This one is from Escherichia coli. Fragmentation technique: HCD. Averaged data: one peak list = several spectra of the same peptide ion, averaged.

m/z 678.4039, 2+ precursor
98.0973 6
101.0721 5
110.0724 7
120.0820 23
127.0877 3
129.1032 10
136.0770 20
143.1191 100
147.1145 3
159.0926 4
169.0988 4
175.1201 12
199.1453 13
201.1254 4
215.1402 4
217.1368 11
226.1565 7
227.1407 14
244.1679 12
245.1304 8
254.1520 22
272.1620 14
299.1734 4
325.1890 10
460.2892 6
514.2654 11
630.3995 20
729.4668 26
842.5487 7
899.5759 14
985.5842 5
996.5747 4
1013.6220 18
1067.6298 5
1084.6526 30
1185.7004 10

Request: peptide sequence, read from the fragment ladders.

For the precursor at m/z 678.4039 in charge state 2+, the neutral mass is 1354.793 Da.

Start at 19.018 (water plus a proton) and follow the y series from the C-terminus:
y1 175.1201: +156.1023 = R
y? 460.2892: +285.1691 = a gap of unknown composition
y? 630.3995: +170.1103 = a gap that fits A + V, or G + L/I (order open)
y? 729.4668: +99.0673 = V
y? 842.5487: +113.0819 = L/I
y? 899.5759: +57.0272 = G
y? 1013.6220: +114.0461 = N
y? 1084.6526: +71.0306 = A
y? 1185.7004: +101.0478 = T
Interval from the last y ion to the full peptide (MH+): 170.10 = a gap that fits A + V, or G + L/I (order open)

We read the b series from the N-terminus, starting from a proton (1.007):
b? 272.1620: +271.1547 = a gap of unknown composition
b? 514.2654: +242.1034 = a gap that fits N + Q (order open)

Partial sequence: [170.10 Da]TANGLV[170.1103 Da][285.1691 Da]R. Read L as L or I.

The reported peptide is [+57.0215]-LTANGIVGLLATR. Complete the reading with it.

Gap 170.10 -> [+57.0215]-L (170.106)
Gap 170.1103 -> GL (170.106)
Gap 285.1691 -> LAT (285.169)
The whole peptide comes to 1354.793 Da, against 1354.793 measured.

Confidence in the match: confident
Assignments: 143.1191 is a1 | 1084.6526 is y11 | 729.4668 is y7 | 254.1520 is b2-H2O | 630.3995 is y6 | 1013.6220 is y10 | 272.1620 is b2 | 899.5759 is y9 | 175.1201 is y1 | 244.1679 is a2 | 514.2654 is b5 | 1185.7004 is y12 | 325.1890 is b3-H2O | 842.5487 is y8 | 460.2892 is y4 | 1067.6298 is y11-NH3